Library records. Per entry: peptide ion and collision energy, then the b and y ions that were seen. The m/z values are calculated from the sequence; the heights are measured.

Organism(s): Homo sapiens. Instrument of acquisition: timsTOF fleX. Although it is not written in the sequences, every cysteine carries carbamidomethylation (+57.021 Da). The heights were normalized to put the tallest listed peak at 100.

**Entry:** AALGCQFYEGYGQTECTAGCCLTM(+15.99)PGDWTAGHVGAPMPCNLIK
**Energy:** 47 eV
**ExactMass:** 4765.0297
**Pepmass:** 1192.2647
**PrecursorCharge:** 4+
#Mass | Int. (%) | label
1040.451 | 100 | b_9
1097.472 | 97 | b_10
1135.032 | 95 | y_21++
1010.990 | 90 | y_19++
1260.535 | 78 | b_11
1191.574 | 69 | y_22++
911.408 | 47 | b_8
1084.508 | 41 | y_20++
//

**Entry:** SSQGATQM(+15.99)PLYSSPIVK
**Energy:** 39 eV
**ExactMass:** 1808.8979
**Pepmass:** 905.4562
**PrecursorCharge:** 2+
#Mass | Int. (%) | label
807.330 | 100 | b_8
904.383 | 83 | b_9
1003.582 | 81 | y_9
1017.467 | 52 | b_10
906.529 | 39 | y_8
1180.530 | 39 | b_11
1150.618 | 24 | y_10
//

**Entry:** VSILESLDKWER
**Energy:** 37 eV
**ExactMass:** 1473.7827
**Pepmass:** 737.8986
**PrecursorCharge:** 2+
#Mass | Int. (%) | label
733.363 | 100 | y_5
933.479 | 66 | y_7
846.447 | 59 | y_6
1062.521 | 43 | y_8
985.556 | 41 | b_9
//